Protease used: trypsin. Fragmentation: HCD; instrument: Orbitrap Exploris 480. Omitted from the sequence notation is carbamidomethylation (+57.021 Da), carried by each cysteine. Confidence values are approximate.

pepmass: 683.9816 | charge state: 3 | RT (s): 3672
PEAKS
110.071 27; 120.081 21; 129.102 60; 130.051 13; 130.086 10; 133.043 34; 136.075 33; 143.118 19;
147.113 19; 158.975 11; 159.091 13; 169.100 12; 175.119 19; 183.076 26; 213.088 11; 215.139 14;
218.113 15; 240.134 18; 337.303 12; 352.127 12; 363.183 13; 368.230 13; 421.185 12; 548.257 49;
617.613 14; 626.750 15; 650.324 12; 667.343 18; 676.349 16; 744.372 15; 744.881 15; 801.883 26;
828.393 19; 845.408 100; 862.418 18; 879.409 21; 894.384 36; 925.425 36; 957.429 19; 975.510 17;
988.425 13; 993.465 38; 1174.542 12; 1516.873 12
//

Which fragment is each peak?
  147.113 y1 +K
  548.257 y5
  676.349 y6 +K
  862.418 y7 +W
  975.510 y8 +I
  744.372 y12^2
  801.883 y13^2 +D
  845.408 y14^2 +S
  925.425 y15^2 +C
  130.051 b1 +(ac)-S
  129.102 y1-18
  130.086 y1-17
  183.076 b2-18
  110.071 H immonium
  120.081 F immonium
  133.043 C(cam) immonium
  159.091 W immonium

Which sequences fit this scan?
* (ac)-SACSDFVEHIWKPGSCK, 0.90

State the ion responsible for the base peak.
m/z 845.408 is assigned as y14^2, that is, the last 14 residues (SDFVEHIWKPGSCK), charge 2+.